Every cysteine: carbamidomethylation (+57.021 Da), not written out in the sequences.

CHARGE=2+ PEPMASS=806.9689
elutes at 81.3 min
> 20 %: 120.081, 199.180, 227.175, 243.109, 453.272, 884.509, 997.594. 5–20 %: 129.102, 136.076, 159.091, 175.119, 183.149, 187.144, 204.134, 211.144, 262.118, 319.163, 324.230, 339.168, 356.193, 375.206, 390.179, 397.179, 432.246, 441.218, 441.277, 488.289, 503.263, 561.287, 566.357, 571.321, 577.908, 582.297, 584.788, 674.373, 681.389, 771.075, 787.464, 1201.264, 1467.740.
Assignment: LLFNQLPLLEIDGK
Certainty: 0.99
Mods: none
Formula: C76H125N17O21
Precursor mass error: -0.2 ppm
Explained intensity: 79%
Bonds covered: 10 of 13
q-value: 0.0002
Species: Elysia crispata
Neutral mass: 1611.923 Da
Residues the ladder does not order: F3-N4, G13-K14
Fragment matches: 204.13 y2 | 319.16 y3 | 432.25 y4 | 561.29 y5 | 674.37 y6 | 787.46 y7 | 884.51 y8 | 997.59 y9 | 227.18 b2 | 488.29 b4 | 129.10 y1-H2O | 199.18 a2 | 183.15 internal LP-CO | 211.14 internal LP | 243.11 internal NQ | 262.12 internal FN | 324.23 internal LPL | 356.19 internal NQL | 375.21 internal LFN | 390.18 internal FNQ | 453.27 internal PLLE | 503.26 internal LFNQ | 566.36 internal PLLEI | 120.08 immonium F

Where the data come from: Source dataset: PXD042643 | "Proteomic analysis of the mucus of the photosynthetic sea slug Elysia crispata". Taxonomy: Elysia crispata. The sample: material: mucus; time: adult. Proteolytic enzyme: trypsin. Fragmentation: HCD; instrument: Q Exactive.